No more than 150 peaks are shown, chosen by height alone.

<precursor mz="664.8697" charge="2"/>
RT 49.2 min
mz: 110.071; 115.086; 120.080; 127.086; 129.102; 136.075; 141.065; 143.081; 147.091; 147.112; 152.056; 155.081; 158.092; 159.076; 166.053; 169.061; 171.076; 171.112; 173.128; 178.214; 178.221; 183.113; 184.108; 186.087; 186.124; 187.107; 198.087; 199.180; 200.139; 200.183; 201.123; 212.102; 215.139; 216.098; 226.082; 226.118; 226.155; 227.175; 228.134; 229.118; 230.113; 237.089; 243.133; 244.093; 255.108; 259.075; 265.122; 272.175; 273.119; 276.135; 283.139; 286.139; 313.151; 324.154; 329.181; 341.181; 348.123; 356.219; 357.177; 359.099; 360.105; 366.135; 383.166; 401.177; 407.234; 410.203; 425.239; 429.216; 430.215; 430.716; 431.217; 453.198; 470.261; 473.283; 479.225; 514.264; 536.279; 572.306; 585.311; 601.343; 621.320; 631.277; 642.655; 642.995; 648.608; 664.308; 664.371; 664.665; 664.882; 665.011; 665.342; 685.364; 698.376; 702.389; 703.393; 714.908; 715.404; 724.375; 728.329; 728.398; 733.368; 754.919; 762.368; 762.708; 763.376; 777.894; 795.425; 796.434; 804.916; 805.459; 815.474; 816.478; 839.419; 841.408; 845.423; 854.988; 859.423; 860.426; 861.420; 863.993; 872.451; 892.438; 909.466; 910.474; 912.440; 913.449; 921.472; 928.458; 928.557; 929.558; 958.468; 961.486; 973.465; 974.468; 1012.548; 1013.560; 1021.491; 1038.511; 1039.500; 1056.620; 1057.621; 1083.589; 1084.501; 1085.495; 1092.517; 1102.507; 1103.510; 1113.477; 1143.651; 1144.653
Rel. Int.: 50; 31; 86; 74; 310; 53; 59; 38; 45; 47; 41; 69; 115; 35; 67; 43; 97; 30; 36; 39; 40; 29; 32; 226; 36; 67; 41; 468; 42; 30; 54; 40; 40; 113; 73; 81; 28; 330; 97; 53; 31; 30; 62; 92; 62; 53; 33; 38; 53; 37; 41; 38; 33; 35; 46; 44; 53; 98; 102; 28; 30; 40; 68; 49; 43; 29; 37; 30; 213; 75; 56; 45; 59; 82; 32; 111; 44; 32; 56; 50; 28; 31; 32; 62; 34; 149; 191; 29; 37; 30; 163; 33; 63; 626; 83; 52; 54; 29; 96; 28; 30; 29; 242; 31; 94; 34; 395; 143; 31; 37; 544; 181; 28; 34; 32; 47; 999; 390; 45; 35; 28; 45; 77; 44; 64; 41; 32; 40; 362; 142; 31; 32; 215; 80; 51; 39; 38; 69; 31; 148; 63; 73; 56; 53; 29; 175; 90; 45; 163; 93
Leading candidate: NASQLITQRAQV
Certainty: firm
Other possibilities: n/a
Modified residues: none | Precursor mass error: +3.0 ppm | Intensity explained: 28% | Organism: Homo sapiens | Observed mass: 1327.725 Da | Order taken from the database: N1-A2, Q11-V12
Ions assigned: a2 = 158.092, b2-NH3 = 169.061, b2 = 186.087, y2-H2O = 228.134, y2-NH3 = 229.118, b3-H2O = 255.108, b3 = 273.119, internal SQL = 329.181, b4-H2O = 383.166, b4 = 401.177, y4 = 473.283, b5 = 514.264, y5 = 601.343, y6-NH3 = 685.364, y6 = 702.389, y6 M+1 = 703.393, b7 = 728.398, y7 = 815.474, y7 M+1 = 816.478, b8-NH3 = 839.419, y8 = 928.557, y8 M+1 = 929.558, b9 = 1012.548, y9 = 1056.620, y9 M+1 = 1057.621, b10 = 1083.589, y10 = 1143.651, y10 M+1 = 1144.653

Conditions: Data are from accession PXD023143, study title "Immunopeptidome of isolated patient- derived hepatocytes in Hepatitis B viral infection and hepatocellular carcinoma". Sample organism: Homo sapiens. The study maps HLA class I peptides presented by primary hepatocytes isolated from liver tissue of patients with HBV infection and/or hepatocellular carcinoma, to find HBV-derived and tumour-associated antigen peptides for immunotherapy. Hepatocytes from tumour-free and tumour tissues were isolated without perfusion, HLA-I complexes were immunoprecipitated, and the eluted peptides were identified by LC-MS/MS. Enzyme field: none; sample not digested. Which instrument and fragmentation? Orbitrap Fusion Lumos and HCD.